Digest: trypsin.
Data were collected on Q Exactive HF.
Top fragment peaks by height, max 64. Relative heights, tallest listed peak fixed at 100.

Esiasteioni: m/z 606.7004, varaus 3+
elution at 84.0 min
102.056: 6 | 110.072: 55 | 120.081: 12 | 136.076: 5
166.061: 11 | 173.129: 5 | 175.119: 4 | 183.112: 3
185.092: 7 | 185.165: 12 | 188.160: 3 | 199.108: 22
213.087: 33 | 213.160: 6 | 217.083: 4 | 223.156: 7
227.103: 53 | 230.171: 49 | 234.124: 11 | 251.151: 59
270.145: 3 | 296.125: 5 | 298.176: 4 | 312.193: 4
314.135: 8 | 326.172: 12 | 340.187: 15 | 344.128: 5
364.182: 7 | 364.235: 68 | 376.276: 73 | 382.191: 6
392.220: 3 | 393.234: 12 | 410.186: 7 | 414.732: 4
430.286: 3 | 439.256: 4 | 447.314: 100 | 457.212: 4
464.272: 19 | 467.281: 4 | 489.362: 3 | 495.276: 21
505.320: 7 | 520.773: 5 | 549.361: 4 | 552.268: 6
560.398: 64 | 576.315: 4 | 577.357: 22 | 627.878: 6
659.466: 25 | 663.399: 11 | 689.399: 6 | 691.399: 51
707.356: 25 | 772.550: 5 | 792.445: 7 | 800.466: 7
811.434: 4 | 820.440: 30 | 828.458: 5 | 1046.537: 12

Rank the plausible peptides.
{"IHIMPDIPEIVLAK[+229.1629]": 0.99}

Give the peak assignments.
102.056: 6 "E immonium" | 110.072: 55 "H immonium" | 120.081: 12 "?" | 136.076: 5 "?"
166.061: 11 "?" | 173.129: 5 "?" | 175.119: 4 "?" | 183.112: 3 "?"
185.092: 7 "int. PD-CO" | 185.165: 12 "int. IV-CO" | 188.160: 3 "?" | 199.108: 22 "int. PE-CO"
213.087: 33 "int. PD" | 213.160: 6 "int. IV" | 217.083: 4 "?" | 223.156: 7 "a2"
227.103: 53 "int. PE" | 230.171: 49 "whole tag" | 234.124: 11 "?" | 251.151: 59 "b2"
270.145: 3 "?" | 296.125: 5 "?" | 298.176: 4 "?" | 312.193: 4 "?"
314.135: 8 "?" | 326.172: 12 "int. PDI" | 340.187: 15 "int. IPE" | 344.128: 5 "int. MPD"
364.182: 7 "?" | 364.235: 68 "b3" | 376.276: 73 "y1" | 382.191: 6 "int. HIM"
392.220: 3 "?" | 393.234: 12 "?" | 410.186: 7 "?" | 414.732: 4 "?"
430.286: 3 "y2-NH3" | 439.256: 4 "int. PEIV" | 447.314: 100 "y2" | 457.212: 4 "int. IMPD"
464.272: 19 "?" | 467.281: 4 "a4" | 489.362: 3 "?" | 495.276: 21 "b4"
505.320: 7 "?" | 520.773: 5 "?" | 549.361: 4 "?" | 552.268: 6 "int. PDIPE"
560.398: 64 "y3" | 576.315: 4 "?" | 577.357: 22 "?" | 627.878: 6 "?"
659.466: 25 "y4" | 663.399: 11 "?" | 689.399: 6 "?" | 691.399: 51 "?"
707.356: 25 "b6" | 772.550: 5 "y5" | 792.445: 7 "a7" | 800.466: 7 "?"
811.434: 4 "?" | 820.440: 30 "b7" | 828.458: 5 "?" | 1046.537: 12 "b9"

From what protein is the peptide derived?
Nebulin (Neb, A0A571BF58), residues 1999 to 2012.

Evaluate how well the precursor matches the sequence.
Computed m/z 606.6969, giving +5.8 ppm error.

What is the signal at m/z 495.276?
The peak at m/z 495.276 is b4: the first 4 residues (IHIM), charge 1+.